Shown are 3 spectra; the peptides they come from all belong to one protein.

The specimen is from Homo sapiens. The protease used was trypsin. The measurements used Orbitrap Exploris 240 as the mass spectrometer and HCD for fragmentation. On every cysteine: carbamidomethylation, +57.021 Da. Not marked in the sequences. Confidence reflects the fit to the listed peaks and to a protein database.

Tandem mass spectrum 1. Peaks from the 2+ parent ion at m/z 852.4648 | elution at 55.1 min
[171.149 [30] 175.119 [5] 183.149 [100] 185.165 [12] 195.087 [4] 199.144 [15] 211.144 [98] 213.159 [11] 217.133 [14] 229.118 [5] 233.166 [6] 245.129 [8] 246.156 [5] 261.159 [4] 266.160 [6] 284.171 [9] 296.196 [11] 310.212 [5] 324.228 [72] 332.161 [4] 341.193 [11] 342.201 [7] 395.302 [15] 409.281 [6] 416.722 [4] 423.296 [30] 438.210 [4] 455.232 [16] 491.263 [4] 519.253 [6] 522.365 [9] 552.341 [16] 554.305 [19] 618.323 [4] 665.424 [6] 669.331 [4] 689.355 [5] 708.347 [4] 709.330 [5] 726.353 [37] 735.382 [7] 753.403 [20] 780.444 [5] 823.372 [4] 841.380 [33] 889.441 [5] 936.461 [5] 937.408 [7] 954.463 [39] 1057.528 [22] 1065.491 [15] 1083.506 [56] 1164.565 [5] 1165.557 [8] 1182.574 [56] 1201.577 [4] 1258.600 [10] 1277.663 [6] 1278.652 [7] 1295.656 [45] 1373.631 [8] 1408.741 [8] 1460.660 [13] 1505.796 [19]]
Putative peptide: VVPILVELDGDVNGHK (99%)
Assignments:
[171.149 [30][a2] 175.119 [5][?] 183.149 [100][internal PI-CO] 185.165 [12][internal LV-CO] 195.087 [4][internal GH] 199.144 [15][b2] 211.144 [98][internal PI] 213.159 [11][internal LV] 217.133 [14][?] 229.118 [5][internal VE] 233.166 [6][?] 245.129 [8][?] 246.156 [5][?] 261.159 [4][?] 266.160 [6][y2-H2O] 284.171 [9][y2] 296.196 [11][b3] 310.212 [5][internal VPI] 324.228 [72][internal PIL] 332.161 [4][?] 341.193 [11][y3] 342.201 [7][internal LVE] 395.302 [15][?] 409.281 [6][b4] 416.722 [4][?] 423.296 [30][internal VPIL] 438.210 [4][y4-NH3] 455.232 [16][y4] 491.263 [4][?] 519.253 [6][?] 522.365 [9][b5] 552.341 [16][internal PILVE] 554.305 [19][y5] 618.323 [4][?] 665.424 [6][internal PILVEL] 669.331 [4][y6] 689.355 [5][?] 708.347 [4][y7-H2O] 709.330 [5][y7-NH3] 726.353 [37][y7] 735.382 [7][?] 753.403 [20][y14^2] 780.444 [5][?] 823.372 [4][y8-H2O] 841.380 [33][y8] 889.441 [5][?] 936.461 [5][y9-H2O] 937.408 [7][?] 954.463 [39][y9] 1057.528 [22][?] 1065.491 [15][y10-H2O] 1083.506 [56][y10] 1164.565 [5][y11-H2O] 1165.557 [8][y11-NH3] 1182.574 [56][y11] 1201.577 [4][?] 1258.600 [10][?] 1277.663 [6][?] 1278.652 [7][?] 1295.656 [45][y12] 1373.631 [8][?] 1408.741 [8][y13] 1460.660 [13][?] 1505.796 [19][y14]]

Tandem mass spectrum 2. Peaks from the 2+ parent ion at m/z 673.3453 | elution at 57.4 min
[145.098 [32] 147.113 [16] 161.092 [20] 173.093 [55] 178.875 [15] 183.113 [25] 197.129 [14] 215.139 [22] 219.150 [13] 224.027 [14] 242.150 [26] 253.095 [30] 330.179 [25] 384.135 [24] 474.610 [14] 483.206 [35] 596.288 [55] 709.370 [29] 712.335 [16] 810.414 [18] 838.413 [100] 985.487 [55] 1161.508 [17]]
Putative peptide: DHMVLLEFVTAA (99%)
Assignments:
[145.098 [32][internal TA-CO] 147.113 [16][?] 161.092 [20][y2] 173.093 [55][internal TA] 178.875 [15][?] 183.113 [25][?] 197.129 [14][?] 215.139 [22][?] 219.150 [13][?] 224.027 [14][?] 242.150 [26][?] 253.095 [30][b2] 330.179 [25][?] 384.135 [24][b3] 474.610 [14][?] 483.206 [35][b4] 596.288 [55][b5] 709.370 [29][b6] 712.335 [16][?] 810.414 [18][?] 838.413 [100][b7] 985.487 [55][b8] 1161.508 [17][?]]

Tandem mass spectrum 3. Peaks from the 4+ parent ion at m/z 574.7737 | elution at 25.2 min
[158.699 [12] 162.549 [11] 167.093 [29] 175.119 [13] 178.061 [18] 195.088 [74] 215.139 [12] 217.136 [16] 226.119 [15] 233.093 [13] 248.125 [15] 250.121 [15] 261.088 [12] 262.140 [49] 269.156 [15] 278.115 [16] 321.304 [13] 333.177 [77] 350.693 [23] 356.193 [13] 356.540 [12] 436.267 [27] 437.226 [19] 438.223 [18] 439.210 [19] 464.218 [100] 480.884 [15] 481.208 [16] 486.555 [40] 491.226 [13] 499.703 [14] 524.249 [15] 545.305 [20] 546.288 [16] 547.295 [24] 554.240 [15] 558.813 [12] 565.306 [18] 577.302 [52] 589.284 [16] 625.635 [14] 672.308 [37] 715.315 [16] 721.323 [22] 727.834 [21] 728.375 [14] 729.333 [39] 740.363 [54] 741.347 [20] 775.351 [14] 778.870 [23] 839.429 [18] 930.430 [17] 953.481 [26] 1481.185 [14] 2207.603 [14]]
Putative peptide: GHKLEYNYNSHNVYIMADK (99%)
Assignments:
[158.699 [12][?] 162.549 [11][?] 167.093 [29][y3^2] 175.119 [13][?] 178.061 [18][?] 195.088 [74][b2] 215.139 [12][?] 217.136 [16][?] 226.119 [15][?] 233.093 [13][?] 248.125 [15][?] 250.121 [15][internal YN-CO] 261.088 [12][?] 262.140 [49][y2] 269.156 [15][?] 278.115 [16][internal YN] 321.304 [13][?] 333.177 [77][y3] 350.693 [23][?] 356.193 [13][?] 356.540 [12][?] 436.267 [27][b4] 437.226 [19][?] 438.223 [18][?] 439.210 [19][?] 464.218 [100][y4] 480.884 [15][?] 481.208 [16][?] 486.555 [40][b12^3] 491.226 [13][?] 499.703 [14][?] 524.249 [15][?] 545.305 [20][?] 546.288 [16][?] 547.295 [24][b5-H2O] 554.240 [15][?] 558.813 [12][?] 565.306 [18][b5] 577.302 [52][y5] 589.284 [16][y10^2] 625.635 [14][?] 672.308 [37][b11^2] 715.315 [16][?] 721.323 [22][?] 727.834 [21][y12^2] 728.375 [14][b6] 729.333 [39][b12^2] 740.363 [54][y6] 741.347 [20][?] 775.351 [14][?] 778.870 [23][b13^2] 839.429 [18][y7] 930.430 [17][?] 953.481 [26][y8] 1481.185 [14][?] 2207.603 [14][?]]

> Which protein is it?
Green fluorescent protein (GFP, P42212, Aequorea victoria).

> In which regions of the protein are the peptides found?
VVPILVELDGDVNGHK (11-26), GHKLEYNYNSHNVYIMADK (138-156), DHMVLLEFVTAA (216-227).

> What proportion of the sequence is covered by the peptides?
20%, that is 47 of 238 residues.